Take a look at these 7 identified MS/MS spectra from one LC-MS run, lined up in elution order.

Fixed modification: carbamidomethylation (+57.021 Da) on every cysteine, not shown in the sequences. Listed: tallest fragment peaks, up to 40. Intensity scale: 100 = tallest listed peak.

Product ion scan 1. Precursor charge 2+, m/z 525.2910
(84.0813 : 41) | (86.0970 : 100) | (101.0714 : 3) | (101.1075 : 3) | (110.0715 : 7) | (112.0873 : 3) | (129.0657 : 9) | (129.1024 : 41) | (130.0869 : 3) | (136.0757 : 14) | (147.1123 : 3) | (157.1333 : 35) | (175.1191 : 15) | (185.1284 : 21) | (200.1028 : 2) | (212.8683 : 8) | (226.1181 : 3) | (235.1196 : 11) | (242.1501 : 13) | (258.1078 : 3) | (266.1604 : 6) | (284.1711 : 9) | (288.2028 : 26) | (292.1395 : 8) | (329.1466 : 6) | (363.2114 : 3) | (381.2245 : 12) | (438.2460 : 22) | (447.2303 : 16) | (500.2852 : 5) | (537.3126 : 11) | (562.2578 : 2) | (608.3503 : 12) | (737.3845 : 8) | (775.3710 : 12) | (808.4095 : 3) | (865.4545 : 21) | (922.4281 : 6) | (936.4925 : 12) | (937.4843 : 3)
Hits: {"IAGAEAVGPHK": "99%"}
Marked peaks: imm K-NH3 = 84.0813, imm L/I = 86.0970, int(AG-CO) = 101.0714, imm K = 101.1075, imm H = 110.0715, int(AG) = 129.0657, y1-H2O+ = 129.1024, y1-NH3+ = 130.0869, y1+ = 147.1123, a2+ = 157.1333, b2+ = 185.1284, int(AGA) = 200.1028, int(PH) = 235.1196, b3+ = 242.1501, int(GAE) = 258.1078, y2-H2O+ = 266.1604, y2+ = 284.1711, int(GPH) = 292.1395, int(AGAE) = 329.1466, y3-H2O+ = 363.2114, y3+ = 381.2245, y4+ = 438.2460, y5+ = 537.3126, y6+ = 608.3503, y7+ = 737.3845, y9+ = 865.4545, y10+ = 936.4925

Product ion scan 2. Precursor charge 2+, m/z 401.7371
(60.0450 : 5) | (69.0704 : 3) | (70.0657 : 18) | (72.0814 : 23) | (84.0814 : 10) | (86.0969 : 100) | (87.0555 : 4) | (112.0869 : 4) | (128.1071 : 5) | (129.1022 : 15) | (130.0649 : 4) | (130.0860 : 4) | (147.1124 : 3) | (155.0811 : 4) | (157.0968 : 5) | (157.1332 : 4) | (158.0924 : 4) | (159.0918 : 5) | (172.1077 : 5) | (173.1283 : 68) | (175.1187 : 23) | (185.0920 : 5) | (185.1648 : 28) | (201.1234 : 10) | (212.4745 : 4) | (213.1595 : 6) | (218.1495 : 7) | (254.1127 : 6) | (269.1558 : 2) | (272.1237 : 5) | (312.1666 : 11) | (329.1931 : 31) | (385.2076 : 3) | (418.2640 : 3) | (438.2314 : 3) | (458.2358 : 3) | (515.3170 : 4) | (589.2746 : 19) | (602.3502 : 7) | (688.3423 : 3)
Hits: {"SISPSLAK": "98%"}
Marked peaks: a1+ = 60.0450, imm P = 70.0657, imm K-NH3 = 84.0814, imm L/I = 86.0969, y1-H2O+ = 129.1022, y1-NH3+ = 130.0860, y1+ = 147.1124, int(SP-CO) = 157.0968, a2+ = 173.1283, int(SP) = 185.0920, b2+ = 201.1234, y2+ = 218.1495, int(SPS-H2O) = 254.1127, int(SPS) = 272.1237, b4+ = 385.2076, y4+ = 418.2640, y5+ = 515.3170, y6+ = 602.3502

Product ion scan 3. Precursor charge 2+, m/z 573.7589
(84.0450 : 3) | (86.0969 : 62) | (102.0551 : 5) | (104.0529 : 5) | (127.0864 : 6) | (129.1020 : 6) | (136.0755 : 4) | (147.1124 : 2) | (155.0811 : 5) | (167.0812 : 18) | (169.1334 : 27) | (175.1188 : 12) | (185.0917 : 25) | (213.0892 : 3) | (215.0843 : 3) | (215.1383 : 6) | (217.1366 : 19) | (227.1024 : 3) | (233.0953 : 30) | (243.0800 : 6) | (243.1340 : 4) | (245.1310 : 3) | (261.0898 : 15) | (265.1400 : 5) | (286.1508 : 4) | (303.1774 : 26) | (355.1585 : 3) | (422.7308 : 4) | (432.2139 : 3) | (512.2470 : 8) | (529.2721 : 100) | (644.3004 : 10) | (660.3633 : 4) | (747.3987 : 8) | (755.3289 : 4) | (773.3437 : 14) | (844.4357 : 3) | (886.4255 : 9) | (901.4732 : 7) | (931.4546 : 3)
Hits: {"EMIEDPEQR": "99%"}
Marked peaks: imm E-H2O = 84.0450, imm L/I = 86.0969, a1+ = 102.0551, imm M = 104.0529, y1+ = 175.1188, int(IE-CO) = 215.1383, int(MI-CO) = 217.1366, int(PE) = 227.1024, a2+ = 233.0953, b2-H2O+ = 243.0800, int(IE) = 243.1340, int(MI) = 245.1310, b2+ = 261.0898, y4++ = 265.1400, y2-NH3+ = 286.1508, y2+ = 303.1774, int(PEQ) = 355.1585, y4-NH3+ = 512.2470, y4+ = 529.2721, y5+ = 644.3004, y6-H2O+ = 755.3289, y6+ = 773.3437, y7+ = 886.4255

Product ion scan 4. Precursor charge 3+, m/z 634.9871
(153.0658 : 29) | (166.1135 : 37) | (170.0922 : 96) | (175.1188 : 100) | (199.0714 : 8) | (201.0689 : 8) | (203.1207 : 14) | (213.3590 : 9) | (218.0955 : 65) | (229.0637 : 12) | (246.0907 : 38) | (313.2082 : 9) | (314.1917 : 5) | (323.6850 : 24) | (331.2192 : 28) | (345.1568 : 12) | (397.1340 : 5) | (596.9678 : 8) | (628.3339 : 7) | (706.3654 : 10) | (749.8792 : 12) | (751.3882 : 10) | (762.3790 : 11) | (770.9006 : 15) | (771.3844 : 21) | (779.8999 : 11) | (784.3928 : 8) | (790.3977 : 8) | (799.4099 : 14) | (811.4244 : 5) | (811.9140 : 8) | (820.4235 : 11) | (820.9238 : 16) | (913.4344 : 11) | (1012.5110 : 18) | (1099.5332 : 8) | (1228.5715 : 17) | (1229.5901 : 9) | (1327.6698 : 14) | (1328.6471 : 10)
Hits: {"NMVESQIRPSDVTDRR": "90%"}
Marked peaks: y2++ = 166.1135, y1+ = 175.1188, a2+ = 218.0955, b2-NH3+ = 229.0637, b2+ = 246.0907, y2-H2O+ = 313.2082, y2-NH3+ = 314.1917, y5++ = 323.6850, y2+ = 331.2192, b3+ = 345.1568, y15+++ = 596.9678, y13-H2O++ = 770.9006, y13-NH3++ = 771.3844, y13++ = 779.8999, y14-H2O++ = 820.4235, y14-NH3++ = 820.9238

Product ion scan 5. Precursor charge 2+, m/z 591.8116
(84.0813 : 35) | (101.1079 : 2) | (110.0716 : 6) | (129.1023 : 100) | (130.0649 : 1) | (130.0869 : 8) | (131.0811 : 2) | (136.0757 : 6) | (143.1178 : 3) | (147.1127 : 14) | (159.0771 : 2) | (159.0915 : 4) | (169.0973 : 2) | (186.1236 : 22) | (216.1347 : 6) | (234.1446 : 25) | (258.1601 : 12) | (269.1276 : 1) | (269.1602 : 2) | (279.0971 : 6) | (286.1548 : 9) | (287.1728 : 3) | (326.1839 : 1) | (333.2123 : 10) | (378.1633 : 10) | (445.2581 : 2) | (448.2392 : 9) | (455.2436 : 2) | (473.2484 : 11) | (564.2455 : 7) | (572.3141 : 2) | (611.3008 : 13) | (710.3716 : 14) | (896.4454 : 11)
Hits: {"TGKWVYDVSK": "99%"}
Marked peaks: imm K-NH3 = 84.0813, imm K = 101.1079, y1-H2O+ = 129.1023, y1-NH3+ = 130.0869, a2+ = 131.0811, imm Y = 136.0757, y1+ = 147.1127, b2+ = 159.0771, imm W = 159.0915, y2-H2O+ = 216.1347, y2+ = 234.1446, b3-H2O+ = 269.1602, b3+ = 287.1728, y3+ = 333.2123, int(VYD) = 378.1633, a4+ = 445.2581, y4+ = 448.2392, b4-H2O+ = 455.2436, b4+ = 473.2484, int(WVYD) = 564.2455, b5+ = 572.3141, y5+ = 611.3008, y6+ = 710.3716, y7+ = 896.4454

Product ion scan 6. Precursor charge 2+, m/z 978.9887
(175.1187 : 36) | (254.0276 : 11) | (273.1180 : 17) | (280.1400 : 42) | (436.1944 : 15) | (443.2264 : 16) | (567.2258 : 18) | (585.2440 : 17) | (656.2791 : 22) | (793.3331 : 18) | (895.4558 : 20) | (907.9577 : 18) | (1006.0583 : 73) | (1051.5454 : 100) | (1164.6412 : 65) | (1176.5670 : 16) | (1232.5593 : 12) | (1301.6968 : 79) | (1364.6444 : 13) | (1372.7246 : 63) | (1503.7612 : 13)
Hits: {"AAHSSMAHLGVNAVTYATR": "99%"}
Marked peaks: y1+ = 175.1187, b3+ = 280.1400, b5-H2O+ = 436.1944, b6-H2O+ = 567.2258, b6+ = 585.2440, b7+ = 656.2791, b8+ = 793.3331, y8+ = 895.4558, y17++ = 907.9577, y10+ = 1051.5454, y11+ = 1164.6412, b12+ = 1176.5670, y12+ = 1301.6968, y13+ = 1372.7246, y14+ = 1503.7612

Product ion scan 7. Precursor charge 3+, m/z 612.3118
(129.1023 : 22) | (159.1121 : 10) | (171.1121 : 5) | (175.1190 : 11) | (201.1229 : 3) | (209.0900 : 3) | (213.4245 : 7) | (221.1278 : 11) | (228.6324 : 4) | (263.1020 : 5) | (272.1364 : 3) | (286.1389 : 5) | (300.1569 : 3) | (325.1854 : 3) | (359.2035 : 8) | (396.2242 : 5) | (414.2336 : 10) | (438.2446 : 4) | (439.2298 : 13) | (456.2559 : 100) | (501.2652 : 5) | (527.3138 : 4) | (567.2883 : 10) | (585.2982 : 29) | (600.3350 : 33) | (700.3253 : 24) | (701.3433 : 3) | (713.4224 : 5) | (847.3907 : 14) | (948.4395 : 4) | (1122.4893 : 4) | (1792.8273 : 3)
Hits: {"SVKGEVISSTFDEPPSR": "99%"}
Marked peaks: a2+ = 159.1121, y1+ = 175.1190, int(IS) = 201.1229, y4++ = 228.6324, int(FD) = 263.1020, int(GEV) = 286.1389, y3+ = 359.2035, int(VKGE) = 414.2336, y4-H2O+ = 438.2446, y4-NH3+ = 439.2298, y4+ = 456.2559, b5+ = 501.2652, y5-H2O+ = 567.2883, y5+ = 585.2982, b6+ = 600.3350, y6+ = 700.3253, b7+ = 713.4224, y7+ = 847.3907, y8+ = 948.4395

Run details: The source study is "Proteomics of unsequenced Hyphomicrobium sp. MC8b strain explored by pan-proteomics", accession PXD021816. Taxon: Hyphomicrobium sp. MC8b. Differential label-free shotgun proteomics of the unsequenced dichloromethane-degrading bacterium Hyphomicrobium sp. MC8b grown with dichloromethane or methanol as sole carbon source (five biological replicates each in the study), searched against a pan-proteome database of 13 Hyphomicrobium genomes. The aim was to identify proteins needed for dichloromethane degradation, notably the DcmA dehalogenase. Recorded for this sample: strain: MC8b; material: cells; medium: mineral minimal medium; time: exponential phase; genome: PRJEB40967. Enzymatic digestion was performed using trypsin. Instrument used: Q Exactive HF.